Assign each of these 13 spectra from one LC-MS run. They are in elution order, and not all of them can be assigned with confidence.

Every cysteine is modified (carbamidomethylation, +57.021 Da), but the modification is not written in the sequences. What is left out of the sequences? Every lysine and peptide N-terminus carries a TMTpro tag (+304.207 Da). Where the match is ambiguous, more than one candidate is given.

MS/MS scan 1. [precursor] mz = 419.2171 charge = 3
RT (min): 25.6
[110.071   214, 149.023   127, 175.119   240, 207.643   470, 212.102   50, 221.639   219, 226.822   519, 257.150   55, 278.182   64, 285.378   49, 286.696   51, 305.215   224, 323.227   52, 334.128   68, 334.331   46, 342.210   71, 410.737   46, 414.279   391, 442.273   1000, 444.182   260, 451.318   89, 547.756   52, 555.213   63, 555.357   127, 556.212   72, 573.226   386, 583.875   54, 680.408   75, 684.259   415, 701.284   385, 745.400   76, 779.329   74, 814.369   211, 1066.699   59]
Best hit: HLQEN[Ammonia-loss]GDR
Est. probability: 70%
Fragment annotation:
ion	m/z
imm. H	110.071
y1+	175.119
b1++	221.639
b2++	278.182
intact tag	305.215
b3++	342.210
a1+	414.279
b1+	442.273
y4+	444.182
y5-H2O+	555.213
b2+	555.357
y5+	573.226
y6-NH3+	684.259
y6+	701.284
y7+	814.369

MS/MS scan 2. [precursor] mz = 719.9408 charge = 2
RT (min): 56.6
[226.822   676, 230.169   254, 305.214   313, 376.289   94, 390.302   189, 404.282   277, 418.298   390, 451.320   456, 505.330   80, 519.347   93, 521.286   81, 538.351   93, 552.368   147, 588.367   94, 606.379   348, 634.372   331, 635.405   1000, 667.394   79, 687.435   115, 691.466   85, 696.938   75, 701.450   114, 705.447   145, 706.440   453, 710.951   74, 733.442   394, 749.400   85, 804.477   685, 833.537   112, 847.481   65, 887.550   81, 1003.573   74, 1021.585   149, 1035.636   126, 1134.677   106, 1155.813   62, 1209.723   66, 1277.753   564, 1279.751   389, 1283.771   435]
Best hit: ITS[Formyl]VAPSK
Est. probability: 55%
Fragment annotation:
ion	m/z
intact tag	305.214
a1+	390.302
b1+	418.298
y1+	451.320
b2+	519.347
y2+	538.351
a3+	606.379
b3+	634.372
y3+	635.405
a4+	705.447
y4+	706.440
b4+	733.442
b5+	804.477
y7-H2O+	1003.573
y7+	1021.585

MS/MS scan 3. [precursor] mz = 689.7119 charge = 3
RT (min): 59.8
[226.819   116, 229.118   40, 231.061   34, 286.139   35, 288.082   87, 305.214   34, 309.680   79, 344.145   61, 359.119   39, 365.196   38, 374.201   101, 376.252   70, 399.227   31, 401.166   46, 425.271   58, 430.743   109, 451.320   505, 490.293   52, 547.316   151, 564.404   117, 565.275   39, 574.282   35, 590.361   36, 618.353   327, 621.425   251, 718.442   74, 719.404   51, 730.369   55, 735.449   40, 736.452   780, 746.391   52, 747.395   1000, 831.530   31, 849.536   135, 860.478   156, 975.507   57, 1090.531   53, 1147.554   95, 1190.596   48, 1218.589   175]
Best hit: ANGAEIDDGAIN[Deamidated]GIK
Est. probability: 99%
Fragment annotation:
ion	m/z
internal ID	229.118
internal DD	231.061
internal IN[Deamidated]G	286.139
internal DDG	288.082
intact tag	305.214
internal IDD	344.145
internal DDGA	359.119
b1+	376.252
internal IDDG	401.166
y5++	425.271
y1+	451.320
b2+	490.293
b3+	547.316
y2+	564.404
a4+	590.361
b4+	618.353
y3+	621.425
y4-H2O+	718.442
a5+	719.404
b5-NH3+	730.369
y4+	736.452
b5+	747.395
y5+	849.536
b6+	860.478
b7+	975.507
b8+	1090.531
b9+	1147.554
a10+	1190.596
b10+	1218.589

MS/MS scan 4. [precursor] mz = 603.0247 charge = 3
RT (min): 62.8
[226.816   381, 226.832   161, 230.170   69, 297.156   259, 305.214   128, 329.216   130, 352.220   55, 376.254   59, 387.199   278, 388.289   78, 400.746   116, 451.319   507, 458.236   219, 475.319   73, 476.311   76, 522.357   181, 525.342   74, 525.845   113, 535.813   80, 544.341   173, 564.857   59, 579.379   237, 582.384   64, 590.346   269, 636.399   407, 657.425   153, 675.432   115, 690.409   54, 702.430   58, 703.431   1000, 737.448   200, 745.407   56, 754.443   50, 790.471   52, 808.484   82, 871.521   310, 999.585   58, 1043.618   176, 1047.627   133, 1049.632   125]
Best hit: GIS[Formyl]LPAQATGGAK
Est. probability: 90%
Fragment annotation:
ion	m/z
internal PAQ	297.156
intact tag	305.214
y1+	451.319
b2+	475.319
y2+	522.357
y3+	579.379
b3+	590.346
y4+	636.399
a4+	675.432
b4+	703.431
y5+	737.448
y6-H2O+	790.471
y6+	808.484
b6+	871.521
b7+	999.585

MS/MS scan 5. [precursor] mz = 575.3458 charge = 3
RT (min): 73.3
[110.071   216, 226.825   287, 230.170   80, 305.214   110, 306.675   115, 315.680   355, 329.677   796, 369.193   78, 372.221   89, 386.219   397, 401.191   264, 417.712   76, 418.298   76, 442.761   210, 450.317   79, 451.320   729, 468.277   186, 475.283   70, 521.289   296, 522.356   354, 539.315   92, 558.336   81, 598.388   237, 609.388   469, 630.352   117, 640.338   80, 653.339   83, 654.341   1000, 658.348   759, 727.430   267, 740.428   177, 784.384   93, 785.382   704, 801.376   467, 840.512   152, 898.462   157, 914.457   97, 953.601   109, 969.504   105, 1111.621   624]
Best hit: TS[Formyl]HILIEFK
Est. probability: 55%
Next best: T[Formyl]SHILIEFK, 35%
The site of the modification is ambiguous.
Fragment annotation under the best match:
ion	m/z
imm. H	110.071
intact tag	305.214
b3++	329.677
b4++	386.219
b5++	442.761
y1+	451.320
b2+	521.289
y2+	598.388
a3+	630.352
b3-H2O+	640.338
b3+	658.348
y3+	727.430
y4+	840.512
y5+	953.601

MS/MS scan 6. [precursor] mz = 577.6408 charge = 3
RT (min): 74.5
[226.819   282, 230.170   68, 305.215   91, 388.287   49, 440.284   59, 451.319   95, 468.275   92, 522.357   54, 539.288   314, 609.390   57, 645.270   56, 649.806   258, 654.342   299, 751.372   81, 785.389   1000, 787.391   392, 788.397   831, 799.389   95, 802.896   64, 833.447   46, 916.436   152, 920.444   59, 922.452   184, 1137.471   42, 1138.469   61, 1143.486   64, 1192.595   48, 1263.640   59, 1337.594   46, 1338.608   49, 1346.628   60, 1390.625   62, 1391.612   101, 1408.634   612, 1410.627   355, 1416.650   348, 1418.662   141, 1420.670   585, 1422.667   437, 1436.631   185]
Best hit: unassigned

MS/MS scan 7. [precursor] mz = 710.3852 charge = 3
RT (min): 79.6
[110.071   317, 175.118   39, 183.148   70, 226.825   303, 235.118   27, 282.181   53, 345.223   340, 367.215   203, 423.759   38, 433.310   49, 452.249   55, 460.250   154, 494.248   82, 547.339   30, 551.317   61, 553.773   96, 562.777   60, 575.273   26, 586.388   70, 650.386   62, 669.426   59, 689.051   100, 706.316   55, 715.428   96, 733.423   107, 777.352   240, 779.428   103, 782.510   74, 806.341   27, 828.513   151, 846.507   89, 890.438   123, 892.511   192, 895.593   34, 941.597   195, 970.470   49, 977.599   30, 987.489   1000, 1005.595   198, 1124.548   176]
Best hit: M[Oxidation]VVT[Formyl]LIHPIAMDDGLR
Est. probability: 90%
Fragment annotation:
ion	m/z
imm. H	110.071
y1+	175.118
internal HP	235.118
internal PIA	282.181
y3+	345.223
b1+	452.249
y4+	460.250
y9++	494.248
b2+	551.317
y10-H2O++	553.773
y10++	562.777
y5+	575.273
b3-CH4SO+	586.388
b3+	650.386
parent-CH4SO+++	689.051
y6+	706.316
b4-CH4SO+	715.428
y7+	777.352
b4+	779.428
b5-CH4SO+	828.513
y8+	890.438
b5+	892.511
b6-CH4SO+	941.597
y9-NH3+	970.470
a6+	977.599
y9+	987.489
b6+	1005.595
y10+	1124.548

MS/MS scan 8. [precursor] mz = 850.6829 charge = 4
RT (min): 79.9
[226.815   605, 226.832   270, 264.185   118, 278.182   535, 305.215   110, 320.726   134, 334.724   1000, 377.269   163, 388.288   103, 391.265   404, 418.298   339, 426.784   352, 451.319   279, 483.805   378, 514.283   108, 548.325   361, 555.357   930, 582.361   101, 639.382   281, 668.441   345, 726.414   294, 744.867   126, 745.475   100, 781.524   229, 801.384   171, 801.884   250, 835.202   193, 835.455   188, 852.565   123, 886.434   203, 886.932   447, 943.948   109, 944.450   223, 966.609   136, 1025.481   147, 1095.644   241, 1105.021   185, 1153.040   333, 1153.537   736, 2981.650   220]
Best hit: unknown

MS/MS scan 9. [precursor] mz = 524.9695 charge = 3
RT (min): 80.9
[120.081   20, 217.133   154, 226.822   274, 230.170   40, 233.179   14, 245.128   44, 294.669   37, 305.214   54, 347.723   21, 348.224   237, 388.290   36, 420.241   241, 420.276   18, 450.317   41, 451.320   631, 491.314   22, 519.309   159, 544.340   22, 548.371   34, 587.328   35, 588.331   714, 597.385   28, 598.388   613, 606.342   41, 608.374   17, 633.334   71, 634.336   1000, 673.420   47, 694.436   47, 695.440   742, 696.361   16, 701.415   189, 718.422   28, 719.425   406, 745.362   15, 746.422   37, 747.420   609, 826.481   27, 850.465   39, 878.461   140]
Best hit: DVS[Formyl]IMPFK
Est. probability: 65%
Fragment annotation:
ion	m/z
imm. F	120.081
internal PF-CO	217.133
internal PF	245.128
intact tag	305.214
y3++	348.224
b1+	420.241
y1+	451.320
a2+	491.314
b2+	519.309
y2+	598.388
a3+	606.342
b3+	634.336
y3+	695.440
a4+	719.425
b4+	747.420
y4+	826.481
a5+	850.465
b5+	878.461

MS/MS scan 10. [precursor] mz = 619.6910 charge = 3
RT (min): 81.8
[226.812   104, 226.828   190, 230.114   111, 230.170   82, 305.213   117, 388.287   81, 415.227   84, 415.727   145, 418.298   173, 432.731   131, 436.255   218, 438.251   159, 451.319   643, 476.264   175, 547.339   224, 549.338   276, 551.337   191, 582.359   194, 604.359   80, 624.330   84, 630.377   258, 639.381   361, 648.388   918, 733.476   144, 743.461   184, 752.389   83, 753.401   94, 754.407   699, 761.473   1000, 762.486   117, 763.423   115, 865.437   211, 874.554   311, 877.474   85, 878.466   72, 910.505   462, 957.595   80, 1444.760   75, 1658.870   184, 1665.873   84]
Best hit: LETLLTQN[Deamidated]GMK
Est. probability: 99%
Fragment annotation:
ion	m/z
internal TQ	230.114
intact tag	305.213
b1+	418.298
y1+	451.319
b2+	547.339
y2+	582.359
b3-H2O+	630.377
y3+	639.381
b3+	648.388
a4+	733.476
b4-H2O+	743.461
y4+	754.407
b4+	761.473
y5-NH3+	865.437
b5+	874.554
b6-H2O+	957.595

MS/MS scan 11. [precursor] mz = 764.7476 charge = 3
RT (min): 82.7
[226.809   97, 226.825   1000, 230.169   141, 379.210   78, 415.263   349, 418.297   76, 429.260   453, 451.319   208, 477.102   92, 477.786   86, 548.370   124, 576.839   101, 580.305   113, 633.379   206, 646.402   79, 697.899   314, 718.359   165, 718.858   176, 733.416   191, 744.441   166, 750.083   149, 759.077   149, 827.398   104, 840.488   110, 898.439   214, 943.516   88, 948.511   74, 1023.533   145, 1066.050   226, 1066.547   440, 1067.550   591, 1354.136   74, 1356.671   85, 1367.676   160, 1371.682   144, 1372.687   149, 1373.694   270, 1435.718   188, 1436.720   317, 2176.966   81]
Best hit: LRPGEPPTLEAAT[Formyl]TFFGR
Est. probability: 20%
Next best: LRPGEPPTLEAATT[Formyl]FFGR, 20%
The site of the modification is ambiguous.
Fragment annotation under the best match:
ion	m/z
y3+	379.210
b1+	418.297
b5++	429.260
b6++	477.786
b8++	576.839
b9++	633.379
b10++	697.899
y13++	718.359
y13++ isotope	718.858
b11++	733.416
parent-NH3+++	759.077
y7+	827.398
b5-NH3+	840.488
y8+	898.439
b15-H2O++	948.511
y13+	1435.718
y13+ isotope	1436.720

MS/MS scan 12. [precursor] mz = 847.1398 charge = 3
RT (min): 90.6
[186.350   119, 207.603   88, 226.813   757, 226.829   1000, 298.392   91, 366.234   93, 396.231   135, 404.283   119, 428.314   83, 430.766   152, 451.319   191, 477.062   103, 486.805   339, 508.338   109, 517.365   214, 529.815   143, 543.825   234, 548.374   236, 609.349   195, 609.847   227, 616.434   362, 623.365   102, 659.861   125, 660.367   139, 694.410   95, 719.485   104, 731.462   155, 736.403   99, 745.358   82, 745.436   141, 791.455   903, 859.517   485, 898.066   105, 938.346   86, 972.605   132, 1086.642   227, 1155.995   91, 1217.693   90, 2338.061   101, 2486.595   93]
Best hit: VIVDQINMVDGFLPAS[Formyl]GK
Est. probability: 90%
Fragment annotation:
ion	m/z
y5++	396.231
b1+	404.283
y1+	451.319
y2+	508.338
b2+	517.365
b3+	616.434
y3+	623.365
y4+	694.410
b4+	731.462
y5+	791.455
b5+	859.517
b6+	972.605
b7+	1086.642
b8+	1217.693

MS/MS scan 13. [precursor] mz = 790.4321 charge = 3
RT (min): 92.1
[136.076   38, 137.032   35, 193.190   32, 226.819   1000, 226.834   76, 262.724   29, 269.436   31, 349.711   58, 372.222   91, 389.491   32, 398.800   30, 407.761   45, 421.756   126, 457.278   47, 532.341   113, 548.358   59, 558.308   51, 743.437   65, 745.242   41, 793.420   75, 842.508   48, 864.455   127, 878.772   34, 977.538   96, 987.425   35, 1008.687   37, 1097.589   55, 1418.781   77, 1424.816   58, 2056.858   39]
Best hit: LNPNVADSYILAAEVFTAR isolated at M+1
Est. probability: 90%
Fragment annotation:
ion	m/z
imm. Y	136.076
b2+	532.341
b4+	743.437
y7+	793.420
b5+	842.508
y8+	864.455
y9+	977.538
b8-H2O+	1097.589

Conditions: Protease for the digest: trypsin. Spectra were acquired on Orbitrap Fusion Lumos.